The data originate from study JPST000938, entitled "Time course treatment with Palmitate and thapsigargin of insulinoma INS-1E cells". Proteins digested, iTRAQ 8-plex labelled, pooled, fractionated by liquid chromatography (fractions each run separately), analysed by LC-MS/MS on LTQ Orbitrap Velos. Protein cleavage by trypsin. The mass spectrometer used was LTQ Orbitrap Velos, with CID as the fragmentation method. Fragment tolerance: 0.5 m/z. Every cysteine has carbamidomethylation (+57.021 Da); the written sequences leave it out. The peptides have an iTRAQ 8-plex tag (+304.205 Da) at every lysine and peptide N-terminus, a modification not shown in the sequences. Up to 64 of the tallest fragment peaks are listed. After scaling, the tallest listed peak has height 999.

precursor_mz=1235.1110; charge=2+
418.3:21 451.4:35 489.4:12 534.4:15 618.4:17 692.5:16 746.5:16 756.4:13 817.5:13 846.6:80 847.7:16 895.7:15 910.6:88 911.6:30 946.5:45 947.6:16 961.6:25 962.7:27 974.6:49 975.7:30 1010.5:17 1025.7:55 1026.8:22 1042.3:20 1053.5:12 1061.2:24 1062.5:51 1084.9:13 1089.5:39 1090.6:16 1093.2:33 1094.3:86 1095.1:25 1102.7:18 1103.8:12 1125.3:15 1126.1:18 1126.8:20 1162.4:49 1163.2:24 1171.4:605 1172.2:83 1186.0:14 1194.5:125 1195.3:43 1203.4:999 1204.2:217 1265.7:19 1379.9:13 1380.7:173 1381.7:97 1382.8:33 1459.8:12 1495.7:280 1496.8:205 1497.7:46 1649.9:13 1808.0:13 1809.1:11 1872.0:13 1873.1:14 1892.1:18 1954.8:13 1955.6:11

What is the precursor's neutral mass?
2468.207 Da, from (m/z − 1.00728) × 2.

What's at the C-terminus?
K (lysine).

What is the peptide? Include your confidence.
LAEQAERYDDM[+15.9949]ASAM[+15.9949]K
Posterior probability: 99%
Alternative assignments: none in contention

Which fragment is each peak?
ion	m/z
y1	451.4
y6	974.6
y7	1089.5
b1	418.3
b3	618.4
b5	817.5
b6	946.5
b8	1265.7
b9	1380.7
b10	1495.7
b6 13C	947.6
y6 13C	975.7
y7 13C	1090.6
b9 13C	1381.7
b10 13C	1496.8

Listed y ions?
y1, y6 and y7.